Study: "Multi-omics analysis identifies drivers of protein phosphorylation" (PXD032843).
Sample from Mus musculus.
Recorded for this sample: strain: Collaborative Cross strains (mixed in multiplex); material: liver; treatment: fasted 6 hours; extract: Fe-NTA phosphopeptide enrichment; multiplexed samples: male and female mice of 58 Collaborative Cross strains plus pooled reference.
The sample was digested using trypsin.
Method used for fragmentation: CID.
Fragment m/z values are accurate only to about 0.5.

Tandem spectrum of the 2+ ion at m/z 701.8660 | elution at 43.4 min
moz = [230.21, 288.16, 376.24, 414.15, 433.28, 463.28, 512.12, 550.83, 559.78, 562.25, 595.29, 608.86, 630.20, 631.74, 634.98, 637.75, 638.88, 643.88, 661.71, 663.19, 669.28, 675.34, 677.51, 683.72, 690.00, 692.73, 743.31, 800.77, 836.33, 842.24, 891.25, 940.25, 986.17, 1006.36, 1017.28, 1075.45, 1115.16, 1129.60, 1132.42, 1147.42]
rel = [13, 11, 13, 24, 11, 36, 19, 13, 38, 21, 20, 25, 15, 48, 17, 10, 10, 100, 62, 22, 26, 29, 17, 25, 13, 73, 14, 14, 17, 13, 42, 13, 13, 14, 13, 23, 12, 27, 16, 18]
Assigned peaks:
y1: 376.24
y2: 463.28
y3: 562.25
y4: 675.34
y6: 891.25
y7: 1006.36
b2: 512.12
b6: 940.25
b2-H3PO4: 414.15
b4-H3PO4: 630.20
b5-H3PO4: 743.31
p-H2O²⁺: 692.73
Shortlist:
#1 (tmt)-S(ph)DSELVSK(tmt) (prob. 98%)
Modifications: a TMT 6/10/11-plex tag on the N-terminus, phosphorylation on S1 and a TMT 6/10/11-plex tag on K8
Precursor mass error: +1.2 ppm
Share of listed intensity explained: 33%
Backbone bonds with an ion: 6 of 7
Protein: Phosphatidate phosphatase LPIN1 (Lpin1, Q91ZP3)
Protein positions: 285-292
Taxon: Mus musculus
Observed mass: 1401.717 Da
Order not shown by the fragments: S3-E4